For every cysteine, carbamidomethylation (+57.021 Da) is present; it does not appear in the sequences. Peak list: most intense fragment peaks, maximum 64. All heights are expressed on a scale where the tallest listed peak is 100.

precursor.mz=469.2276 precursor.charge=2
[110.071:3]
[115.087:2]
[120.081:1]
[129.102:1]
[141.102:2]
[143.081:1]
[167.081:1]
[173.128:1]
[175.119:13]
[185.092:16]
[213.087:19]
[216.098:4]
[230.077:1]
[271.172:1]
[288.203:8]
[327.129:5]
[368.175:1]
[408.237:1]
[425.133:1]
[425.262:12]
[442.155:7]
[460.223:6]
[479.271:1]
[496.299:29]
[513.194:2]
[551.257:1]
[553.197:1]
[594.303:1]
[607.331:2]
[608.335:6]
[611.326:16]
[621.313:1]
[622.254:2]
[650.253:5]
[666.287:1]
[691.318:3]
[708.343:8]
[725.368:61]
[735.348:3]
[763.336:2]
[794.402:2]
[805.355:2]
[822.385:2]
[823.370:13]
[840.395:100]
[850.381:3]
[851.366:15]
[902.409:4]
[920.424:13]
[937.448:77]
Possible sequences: {"PDNDAHLR": "firm"}
Mass error: -0.7 ppm | Matched intensity: 85% | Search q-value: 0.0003 | Source protein: Ubiquitin carboxyl-terminal hydrolase 20 (USP20, Q9Y2K6) | Location: 380-387 | Observed mass: 936.441 Da | Termini: one end was not made by the enzyme | Residues whose order the peaks leave open: none
Assigned peaks: 110.071: imm. H, 175.119: y(1), 185.092: a(2), 213.087: b(2), 230.077: DN internal, 288.203: y(2), 327.129: b(3), 408.237: y(3)-NH3, 425.133: b(4)-NH3, 425.262: y(3), 442.155: b(4), 460.223: parent-H2O 2+, 479.271: y(4)-NH3, 496.299: y(4), 513.194: b(5), 594.303: y(5)-NH3, 611.326: y(5), 622.254: a(6), 650.253: b(6), 708.343: y(6)-NH3, 725.368: y(6), 763.336: b(7), 822.385: y(7)-H2O, 823.370: y(7)-NH3, 840.395: y(7), 937.448: parent

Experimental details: Sample from Homo sapiens. Sample details: material: cell lysate immunoprecipitate; genotype: USP20-Flag overexpression; treatment: anti-Flag (USP20-Flag) pull-down. Digestion protease: trypsin. Acquisition instrument: Orbitrap Exploris 480. Fragment m/z values are singly charged equivalents where a charge could be assigned, and as recorded otherwise.